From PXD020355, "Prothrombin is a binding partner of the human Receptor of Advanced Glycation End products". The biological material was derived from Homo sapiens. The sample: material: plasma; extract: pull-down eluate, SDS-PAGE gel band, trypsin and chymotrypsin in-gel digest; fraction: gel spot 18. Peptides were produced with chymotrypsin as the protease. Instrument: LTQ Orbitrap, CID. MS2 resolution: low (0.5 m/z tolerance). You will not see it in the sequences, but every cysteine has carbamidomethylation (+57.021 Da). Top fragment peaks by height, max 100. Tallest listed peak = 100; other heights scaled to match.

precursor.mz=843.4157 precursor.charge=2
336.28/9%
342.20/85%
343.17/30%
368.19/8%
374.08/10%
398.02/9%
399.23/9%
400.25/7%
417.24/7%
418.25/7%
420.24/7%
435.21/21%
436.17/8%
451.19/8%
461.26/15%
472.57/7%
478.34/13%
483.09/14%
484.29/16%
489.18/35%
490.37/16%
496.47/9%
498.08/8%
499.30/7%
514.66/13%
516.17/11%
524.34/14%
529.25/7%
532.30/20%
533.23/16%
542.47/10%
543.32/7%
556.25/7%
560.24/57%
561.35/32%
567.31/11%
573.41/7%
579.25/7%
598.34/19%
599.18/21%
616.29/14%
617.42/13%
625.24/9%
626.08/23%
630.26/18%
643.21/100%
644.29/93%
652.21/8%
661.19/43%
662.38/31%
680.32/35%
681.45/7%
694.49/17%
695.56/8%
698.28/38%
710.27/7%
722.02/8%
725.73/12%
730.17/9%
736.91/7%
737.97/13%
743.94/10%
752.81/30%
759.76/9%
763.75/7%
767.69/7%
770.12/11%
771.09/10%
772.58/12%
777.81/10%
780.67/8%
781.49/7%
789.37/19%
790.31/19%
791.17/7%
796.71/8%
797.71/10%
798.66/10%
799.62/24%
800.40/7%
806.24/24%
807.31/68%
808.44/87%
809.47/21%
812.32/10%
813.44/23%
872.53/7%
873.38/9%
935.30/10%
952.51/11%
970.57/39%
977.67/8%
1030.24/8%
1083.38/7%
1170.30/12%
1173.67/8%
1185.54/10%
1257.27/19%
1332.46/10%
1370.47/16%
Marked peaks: y8+ (970.57) | y5-H2O+ (598.34) | y12+ (1370.47) | y5+ (616.29) | b5+ (516.17) | b11+ (1185.54) | y9+ (1083.38)
Best hit: TLTISSLQPEDFATY, 0.85; or another sequence or form, 0.15
Modifications: none
Error: -1.6 ppm
Explained intensity: 7%
Bonds covered: 6 of 14
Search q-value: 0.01
Residues the ladder does not order: T1-T3, I4-S5, Q8-E10, F12-Y15